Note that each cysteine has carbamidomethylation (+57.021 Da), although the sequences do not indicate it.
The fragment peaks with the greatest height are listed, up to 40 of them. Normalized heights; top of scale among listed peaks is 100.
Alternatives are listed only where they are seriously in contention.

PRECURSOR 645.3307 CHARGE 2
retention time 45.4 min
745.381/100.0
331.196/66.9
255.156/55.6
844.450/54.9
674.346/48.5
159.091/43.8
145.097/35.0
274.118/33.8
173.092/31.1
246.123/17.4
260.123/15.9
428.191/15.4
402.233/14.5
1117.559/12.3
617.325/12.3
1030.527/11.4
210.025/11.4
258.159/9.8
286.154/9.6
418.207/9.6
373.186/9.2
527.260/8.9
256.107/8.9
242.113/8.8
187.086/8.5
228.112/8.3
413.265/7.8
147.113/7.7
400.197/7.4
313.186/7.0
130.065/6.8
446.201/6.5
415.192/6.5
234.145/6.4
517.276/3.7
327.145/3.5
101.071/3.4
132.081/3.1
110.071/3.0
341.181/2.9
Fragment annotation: 101.071 [immonium Q], 145.097 [a2], 147.113 [y1], 159.091 [immonium W], 173.092 [b2], 234.145 [y2], 242.113 [b3-18], 246.123 [int(SW-28)], 256.107 [int(SW-18)], 258.159 [int(WV-28)], 260.123 [b3], 274.118 [int(SW)], 286.154 [int(WV)], 313.186 [y3-18], 331.196 [y3], 373.186 [int(SWV)], 402.233 [y4], 418.207 [a4], 428.191 [b4-18], 446.201 [b4], 527.260 [b5-18], 617.325 [y6], 674.346 [y7], 745.381 [y8], 844.450 [y9], 1030.527 [y10], 1117.559 [y11]
Top hit: TASWVAGSQAPSK
ID confidence: secure, 99%
Molecular formula: C56H88N16O19; Explained intensity: 83%; Backbone bonds with an ion: 10 of 12; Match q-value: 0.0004; From protein: Protein C receptor (PROCR, F6WIE7); Order not fixed by the main ion series: T1-A2, S8-Q9

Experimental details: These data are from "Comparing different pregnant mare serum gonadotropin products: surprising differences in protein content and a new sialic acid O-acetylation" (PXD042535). Sample origin: Equus caballus. Sample conditions: material: pregnant mare serum gonadotropin product; product: company D. Digestion of the proteins employed trypsin. Recorded on Q Exactive.